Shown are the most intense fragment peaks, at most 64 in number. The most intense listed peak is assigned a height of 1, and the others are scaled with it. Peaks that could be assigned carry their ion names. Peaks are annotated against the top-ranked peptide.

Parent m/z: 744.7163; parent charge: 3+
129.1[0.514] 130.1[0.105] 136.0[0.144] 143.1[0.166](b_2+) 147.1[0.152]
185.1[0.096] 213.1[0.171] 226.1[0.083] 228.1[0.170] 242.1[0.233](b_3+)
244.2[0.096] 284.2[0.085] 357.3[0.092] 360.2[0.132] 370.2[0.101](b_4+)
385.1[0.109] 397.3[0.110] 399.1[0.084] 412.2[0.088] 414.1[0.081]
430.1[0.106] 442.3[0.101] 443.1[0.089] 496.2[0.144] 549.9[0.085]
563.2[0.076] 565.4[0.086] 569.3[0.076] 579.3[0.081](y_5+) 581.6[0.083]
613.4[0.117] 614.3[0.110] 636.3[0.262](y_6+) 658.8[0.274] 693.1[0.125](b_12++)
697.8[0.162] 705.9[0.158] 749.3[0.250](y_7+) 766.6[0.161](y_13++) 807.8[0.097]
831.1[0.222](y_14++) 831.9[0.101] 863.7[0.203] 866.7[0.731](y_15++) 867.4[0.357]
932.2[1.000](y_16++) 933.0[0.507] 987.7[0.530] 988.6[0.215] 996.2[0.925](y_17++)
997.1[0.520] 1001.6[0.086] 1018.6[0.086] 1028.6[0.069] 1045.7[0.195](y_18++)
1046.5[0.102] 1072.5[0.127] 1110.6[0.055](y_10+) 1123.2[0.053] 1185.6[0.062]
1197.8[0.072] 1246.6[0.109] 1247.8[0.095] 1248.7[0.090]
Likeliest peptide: AAVQMAEQHRDFVIGFISGR
Confidence in the match: confident
Theoretical neutral mass: 2231.1270 Da
Precursor mass error: +0.1 ppm
Backbone bonds with an ion: 11 of 19
Organism: Xenopus laevis
Order not fixed by the main ion series: Q8-R10, D11-F12, F16-R20

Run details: The biological material was derived from Xenopus laevis. Recorded for this sample: material: egg extract; extract: biotinylated H3.3 N-terminal tail peptide pull-down, streptavidin beads. Proteolysis: trypsin. Fragmentation: HCD; instrument: Orbitrap Fusion. The fragment scans are low resolution (about ±0.5 m/z).